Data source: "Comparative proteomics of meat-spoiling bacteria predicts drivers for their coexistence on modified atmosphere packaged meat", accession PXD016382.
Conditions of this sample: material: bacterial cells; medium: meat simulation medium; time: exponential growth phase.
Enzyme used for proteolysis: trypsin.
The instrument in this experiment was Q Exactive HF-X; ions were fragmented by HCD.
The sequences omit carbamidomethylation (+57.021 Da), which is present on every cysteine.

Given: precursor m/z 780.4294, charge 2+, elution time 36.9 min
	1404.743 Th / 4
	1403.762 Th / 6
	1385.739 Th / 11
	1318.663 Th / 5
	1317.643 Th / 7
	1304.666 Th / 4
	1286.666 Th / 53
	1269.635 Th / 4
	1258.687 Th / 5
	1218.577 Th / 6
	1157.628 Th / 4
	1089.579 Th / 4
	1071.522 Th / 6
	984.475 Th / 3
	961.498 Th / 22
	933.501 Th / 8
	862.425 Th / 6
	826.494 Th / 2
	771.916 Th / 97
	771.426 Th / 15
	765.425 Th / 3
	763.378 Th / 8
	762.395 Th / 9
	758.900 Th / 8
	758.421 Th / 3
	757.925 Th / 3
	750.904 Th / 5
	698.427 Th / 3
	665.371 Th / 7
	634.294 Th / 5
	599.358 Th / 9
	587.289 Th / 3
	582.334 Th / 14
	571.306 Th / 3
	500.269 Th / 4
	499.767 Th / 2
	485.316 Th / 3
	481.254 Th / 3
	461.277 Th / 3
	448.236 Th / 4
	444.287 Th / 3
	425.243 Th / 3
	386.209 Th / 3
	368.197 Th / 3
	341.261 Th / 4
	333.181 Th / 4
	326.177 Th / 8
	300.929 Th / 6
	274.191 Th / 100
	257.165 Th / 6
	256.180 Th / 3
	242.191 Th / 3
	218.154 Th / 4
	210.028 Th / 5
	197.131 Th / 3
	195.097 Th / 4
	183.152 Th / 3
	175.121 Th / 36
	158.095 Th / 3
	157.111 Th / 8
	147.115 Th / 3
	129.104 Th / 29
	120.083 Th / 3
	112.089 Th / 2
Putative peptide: RVGGSNYQVPVEVR - 0.99
Chemical formula: C67H110N22O21
Theoretical neutral mass: 1558.8216 Da
Share of listed intensity explained: 71%
Neutral mass: 1558.844 Da
Order not fixed by the main ion series: G3-N6, P10-V11
Peaks accounted for: 112.089 -> imm. R-NH3, 157.111 -> y1-H2O, 158.095 -> y1-NH3, 175.121 -> y1, 197.131 -> int. VP, 256.180 -> b2, 257.165 -> y2-NH3, 274.191 -> y2, 326.177 -> int. PVE, 386.209 -> y3-NH3, 425.243 -> int. VPVE, 481.254 -> b9++, 571.306 -> b6, 582.334 -> y5-NH3, 599.358 -> y5, 698.427 -> y6, 771.426 -> precursor-H2O++, 771.916 -> precursor-NH3++, 826.494 -> y7, 862.425 -> b8, 933.501 -> a9, 961.498 -> b9, 1157.628 -> b11, 1269.635 -> b12-NH3, 1286.666 -> b12, 1304.666 -> y12, 1385.739 -> b13, 1403.762 -> y13